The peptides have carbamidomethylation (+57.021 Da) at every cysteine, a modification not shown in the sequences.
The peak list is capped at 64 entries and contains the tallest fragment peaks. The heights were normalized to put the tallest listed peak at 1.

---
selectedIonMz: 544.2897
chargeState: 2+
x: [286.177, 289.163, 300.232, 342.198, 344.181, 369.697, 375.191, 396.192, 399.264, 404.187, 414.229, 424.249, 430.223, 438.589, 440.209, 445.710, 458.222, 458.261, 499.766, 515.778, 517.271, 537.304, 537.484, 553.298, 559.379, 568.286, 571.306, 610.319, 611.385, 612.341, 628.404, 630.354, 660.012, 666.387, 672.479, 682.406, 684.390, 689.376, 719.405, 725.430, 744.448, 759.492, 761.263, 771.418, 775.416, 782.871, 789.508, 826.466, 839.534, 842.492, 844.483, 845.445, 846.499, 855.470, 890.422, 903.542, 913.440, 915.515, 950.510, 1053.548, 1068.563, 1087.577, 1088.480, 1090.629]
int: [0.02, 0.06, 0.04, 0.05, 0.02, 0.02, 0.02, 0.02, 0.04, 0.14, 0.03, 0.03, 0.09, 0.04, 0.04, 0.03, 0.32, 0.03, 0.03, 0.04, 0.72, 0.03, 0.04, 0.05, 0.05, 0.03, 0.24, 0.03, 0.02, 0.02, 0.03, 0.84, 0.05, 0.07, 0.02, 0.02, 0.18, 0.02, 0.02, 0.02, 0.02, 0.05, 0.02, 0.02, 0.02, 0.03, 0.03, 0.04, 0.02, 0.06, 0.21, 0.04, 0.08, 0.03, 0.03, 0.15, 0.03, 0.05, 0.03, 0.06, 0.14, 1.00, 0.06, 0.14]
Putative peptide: GDAK[hydroxyisobutyryl]ILDNR
ID confidence: 0.90
Alternatives: none found
Modifications: hydroxyisobutyrylation on K4
Formula: C45H78N14O17
Monoisotopic mass: 1086.5669 Da
Cleavages seen: 7 of 8
Protein: Mannose-6-phosphate isomerase (Mpi, Q924M7)
Residues: 57-65
Organism: Mus musculus
Stretches of unproven order: N8-R9
What each peak is: 286.177 int AK[hydroxyisobutyryl]; 289.163 y2+; 342.198 int ILD; 404.187 y3+; 414.229 y6-NH3++; 440.209 b4-H2O+; 458.222 b4+; 458.261 y7++; 515.778 y8++; 517.271 y4+; 553.298 b5-H2O+; 571.306 b5+; 612.341 y5-H2O+; 630.354 y5+; 684.390 b6+; 844.483 y6+; 915.515 y7+; 1087.577 parent+

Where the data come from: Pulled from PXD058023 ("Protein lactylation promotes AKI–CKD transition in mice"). Derived from Mus musculus. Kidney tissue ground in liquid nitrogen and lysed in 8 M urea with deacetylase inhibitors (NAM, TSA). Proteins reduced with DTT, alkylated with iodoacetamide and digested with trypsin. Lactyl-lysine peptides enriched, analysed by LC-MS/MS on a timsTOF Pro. The sample: material: kidney. The proteins were cleaved with trypsin. The mass spectrometer used for acquisition was timsTOF Pro. Fragment peaks have been charge-reduced to 1+ wherever their charge could be determined.